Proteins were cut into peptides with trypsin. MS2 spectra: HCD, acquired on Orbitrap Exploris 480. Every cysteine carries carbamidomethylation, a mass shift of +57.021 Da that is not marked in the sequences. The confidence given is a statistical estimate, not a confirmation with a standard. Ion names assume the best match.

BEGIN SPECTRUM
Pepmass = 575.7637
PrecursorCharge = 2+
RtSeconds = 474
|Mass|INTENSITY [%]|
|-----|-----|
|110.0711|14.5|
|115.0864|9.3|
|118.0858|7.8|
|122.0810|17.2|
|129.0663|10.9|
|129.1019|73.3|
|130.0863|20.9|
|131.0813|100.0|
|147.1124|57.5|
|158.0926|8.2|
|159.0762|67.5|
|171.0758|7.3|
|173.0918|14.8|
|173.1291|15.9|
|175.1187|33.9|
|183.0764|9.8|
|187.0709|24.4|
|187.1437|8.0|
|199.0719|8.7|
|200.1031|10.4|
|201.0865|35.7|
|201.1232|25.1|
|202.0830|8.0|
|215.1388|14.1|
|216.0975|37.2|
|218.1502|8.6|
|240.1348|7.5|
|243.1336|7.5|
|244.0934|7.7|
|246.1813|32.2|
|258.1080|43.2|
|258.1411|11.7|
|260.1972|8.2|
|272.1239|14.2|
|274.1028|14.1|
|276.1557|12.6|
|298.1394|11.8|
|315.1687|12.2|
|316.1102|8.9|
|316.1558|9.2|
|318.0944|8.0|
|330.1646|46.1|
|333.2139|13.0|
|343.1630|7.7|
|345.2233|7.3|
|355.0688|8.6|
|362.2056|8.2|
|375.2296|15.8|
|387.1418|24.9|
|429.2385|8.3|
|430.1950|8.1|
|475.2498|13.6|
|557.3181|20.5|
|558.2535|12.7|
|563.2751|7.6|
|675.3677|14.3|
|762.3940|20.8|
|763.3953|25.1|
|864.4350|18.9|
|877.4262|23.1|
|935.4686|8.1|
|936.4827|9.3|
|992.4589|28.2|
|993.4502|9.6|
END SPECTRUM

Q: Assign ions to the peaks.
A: 147.1124 -> y(1) +K | 276.1557 -> y(2) +E | 475.2498 -> y(4) +AQ | 675.3677 -> y(6) +VT | 762.3940 -> y(7) +S | 877.4262 -> y(8) +D | 992.4589 -> y(9) +D | 159.0762 -> b(2) +SA | 274.1028 -> b(3) +D | 129.1019 -> y(1)-H2O | 130.0863 -> y(1)-NH3 | 258.1411 -> y(2)-H2O | 131.0813 -> a(2) | 318.0944 -> int(DDS) | 430.1950 -> int(TAQE)

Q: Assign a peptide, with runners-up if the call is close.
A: SADDSVTAQEK, secure, 99%

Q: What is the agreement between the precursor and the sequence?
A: Calculated m/z: 575.7648; error: -1.8 ppm.